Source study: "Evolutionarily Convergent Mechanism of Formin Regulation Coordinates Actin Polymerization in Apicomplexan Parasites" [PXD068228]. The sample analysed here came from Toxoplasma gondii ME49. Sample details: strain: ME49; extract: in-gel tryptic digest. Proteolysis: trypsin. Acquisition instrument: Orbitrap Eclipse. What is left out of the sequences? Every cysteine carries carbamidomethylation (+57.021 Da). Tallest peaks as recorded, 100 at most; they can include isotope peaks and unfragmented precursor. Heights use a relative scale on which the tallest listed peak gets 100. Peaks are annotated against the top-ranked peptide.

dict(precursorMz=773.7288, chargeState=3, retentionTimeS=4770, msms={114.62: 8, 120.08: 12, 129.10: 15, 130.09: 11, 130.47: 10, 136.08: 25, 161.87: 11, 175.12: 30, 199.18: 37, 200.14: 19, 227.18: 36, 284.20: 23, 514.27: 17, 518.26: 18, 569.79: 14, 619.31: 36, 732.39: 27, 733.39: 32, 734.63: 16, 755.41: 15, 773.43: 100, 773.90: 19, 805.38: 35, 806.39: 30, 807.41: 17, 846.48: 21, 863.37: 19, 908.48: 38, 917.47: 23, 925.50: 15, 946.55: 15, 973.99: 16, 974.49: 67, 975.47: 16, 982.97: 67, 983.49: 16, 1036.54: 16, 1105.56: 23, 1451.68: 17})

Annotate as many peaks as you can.
136.08 [Y immonium], 175.12 [y_1], 199.18 [a_2], 227.18 [b_2], 284.20 [b_3], 518.26 [y_4], 619.31 [y_5], 732.39 [y_6], 917.47 [y_8], 974.49 [y_9], 982.97 [y_18²⁺], 1451.68 [y_13]

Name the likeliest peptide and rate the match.
LLGAPPGYVGYEQGGQLTDEVR
Probability: 99%

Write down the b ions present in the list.
b2 and b3.

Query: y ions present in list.
y1, y4, y5, y6, y8, y9, y13 and y18.